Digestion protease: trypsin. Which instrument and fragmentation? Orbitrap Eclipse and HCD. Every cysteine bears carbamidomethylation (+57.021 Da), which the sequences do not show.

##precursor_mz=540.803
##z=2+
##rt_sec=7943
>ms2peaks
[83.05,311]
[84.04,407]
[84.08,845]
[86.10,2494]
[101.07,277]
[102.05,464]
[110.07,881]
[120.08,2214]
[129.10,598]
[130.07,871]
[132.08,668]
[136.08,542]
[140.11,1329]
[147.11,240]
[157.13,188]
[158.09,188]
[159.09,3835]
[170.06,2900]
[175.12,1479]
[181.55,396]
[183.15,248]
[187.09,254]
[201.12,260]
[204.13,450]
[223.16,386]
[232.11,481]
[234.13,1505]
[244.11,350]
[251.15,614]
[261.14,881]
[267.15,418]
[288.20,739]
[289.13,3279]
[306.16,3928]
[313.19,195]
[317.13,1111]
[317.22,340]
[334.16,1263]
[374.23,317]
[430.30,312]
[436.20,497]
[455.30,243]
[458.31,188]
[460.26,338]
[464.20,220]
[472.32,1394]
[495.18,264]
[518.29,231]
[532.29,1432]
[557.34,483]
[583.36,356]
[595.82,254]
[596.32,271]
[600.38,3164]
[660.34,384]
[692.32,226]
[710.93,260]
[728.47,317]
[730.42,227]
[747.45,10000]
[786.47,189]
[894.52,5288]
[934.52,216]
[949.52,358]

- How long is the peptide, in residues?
  It contains 7 residues.

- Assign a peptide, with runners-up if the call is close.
  WFFQK(prop)LR [90%]

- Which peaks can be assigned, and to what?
  747.45: y5, 894.52: y6, 306.16: a2, 159.09: immonium W, 600.38: y4, 86.10: immonium L/I, 120.08: immonium F, 175.12: y1, 532.29: parent-NH3^2, 472.32: y3, 334.16: b2, 288.20: y2, 84.04: immonium Q-NH3, 583.36: y4-NH3, 460.26: int(FQK(prop)), 374.23: y5^2, 101.07: immonium Q, 455.30: y3-NH3, 730.42: y5-NH3, 313.19: int(QK(prop)), 158.09: y1-NH3

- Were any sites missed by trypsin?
  Count: 0.

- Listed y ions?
  y1, y2, y3, y4, y5 and y6.

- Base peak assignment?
  The peak at m/z 747.45 is the ion y5, which here means the last 5 residues (FQKLR), charge 1+.

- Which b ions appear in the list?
  b2.